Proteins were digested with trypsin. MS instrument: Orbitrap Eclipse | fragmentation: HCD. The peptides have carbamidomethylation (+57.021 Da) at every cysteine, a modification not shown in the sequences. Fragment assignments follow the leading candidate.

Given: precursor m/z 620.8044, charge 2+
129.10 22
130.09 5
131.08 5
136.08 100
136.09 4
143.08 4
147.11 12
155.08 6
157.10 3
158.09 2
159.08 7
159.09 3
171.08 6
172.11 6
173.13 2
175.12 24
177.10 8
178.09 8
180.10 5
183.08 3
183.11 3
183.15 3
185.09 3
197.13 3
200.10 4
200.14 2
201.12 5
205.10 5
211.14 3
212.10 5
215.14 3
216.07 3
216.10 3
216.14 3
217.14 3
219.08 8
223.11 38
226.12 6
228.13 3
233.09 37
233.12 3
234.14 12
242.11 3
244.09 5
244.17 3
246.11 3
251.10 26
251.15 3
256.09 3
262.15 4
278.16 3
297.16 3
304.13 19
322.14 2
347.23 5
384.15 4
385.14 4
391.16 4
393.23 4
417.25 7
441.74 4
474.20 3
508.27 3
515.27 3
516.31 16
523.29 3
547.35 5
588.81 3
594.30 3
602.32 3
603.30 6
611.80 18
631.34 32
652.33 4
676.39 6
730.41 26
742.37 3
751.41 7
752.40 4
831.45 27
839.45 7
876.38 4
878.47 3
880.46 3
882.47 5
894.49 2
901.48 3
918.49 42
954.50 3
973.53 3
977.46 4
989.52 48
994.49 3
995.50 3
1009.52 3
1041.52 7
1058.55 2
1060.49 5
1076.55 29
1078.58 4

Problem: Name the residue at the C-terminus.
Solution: Lysine (K).

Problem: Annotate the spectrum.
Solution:
| m/z | ion |
|---|---|
| 147.11 | y1 +K |
| 234.14 | y2 +S |
| 347.23 | y3 +I |
| 547.35 | y5 +SL |
| 676.39 | y6 +E |
| 839.45 | y7 +Y |
| 1041.52 | y9 +SD |
| 200.10 | b2 +QA |
| 129.10 | y1-H2O |
| 130.09 | y1-NH3 |
| 216.14 | y2-H2O |
| 183.08 | b2-NH3 |
| 384.15 | b4-H2O |
| 385.14 | b4-NH3 |
| 876.38 | b8-H2O |
| 172.11 | a2 |
| 611.80 | precursor-H2O^2+ |
| 136.08 | immonium Y |

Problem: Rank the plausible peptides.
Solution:
- QASDYESLISK 99%

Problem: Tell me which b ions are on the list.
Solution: b2.

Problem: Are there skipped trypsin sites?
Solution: Count: 0.

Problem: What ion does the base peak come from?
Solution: The peak at m/z 136.08 is the ion immonium Y, which here means the immonium ion of tyrosine.